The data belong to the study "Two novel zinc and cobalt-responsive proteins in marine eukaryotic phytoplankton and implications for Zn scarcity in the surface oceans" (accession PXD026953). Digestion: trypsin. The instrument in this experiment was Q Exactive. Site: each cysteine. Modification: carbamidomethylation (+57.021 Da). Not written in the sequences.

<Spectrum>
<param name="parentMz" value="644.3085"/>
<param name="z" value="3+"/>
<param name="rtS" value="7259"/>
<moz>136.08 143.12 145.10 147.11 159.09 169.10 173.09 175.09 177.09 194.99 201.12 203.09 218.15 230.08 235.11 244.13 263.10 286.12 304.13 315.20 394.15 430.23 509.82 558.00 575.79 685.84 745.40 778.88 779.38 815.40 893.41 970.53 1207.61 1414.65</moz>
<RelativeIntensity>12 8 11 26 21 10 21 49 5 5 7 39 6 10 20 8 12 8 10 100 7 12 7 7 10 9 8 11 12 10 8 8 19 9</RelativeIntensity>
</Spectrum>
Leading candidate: MATAWYGHDNQIIDPAK - very strong, 99%
Modifications: none | Molecular formula: C86H127N23O26S | Calculated mass: 1929.9043 Da | Precursor error: -0.3 ppm | Source protein: Uncharacterized protein (THAPSDRAFT_4820, B8C0D9) | Residues whose order the peaks leave open: M1-A2, H8-I13
Matched peaks: 147.11 y1, 218.15 y2, 315.20 y3, 430.23 y4, 575.79 y10^2+, 1207.61 y11, 685.84 y12^2+, 778.88 y13^2+, 203.09 b2, 304.13 b3, 201.12 y2-17, 286.12 b3-18, 175.09 a2, 145.10 internal-AT-28, 169.10 internal-PA, 173.09 internal-AT, 230.08 internal-DN, 244.13 internal-ATA, 136.08 Y immonium, 159.09 W immonium, 779.38 y13^2+ isotope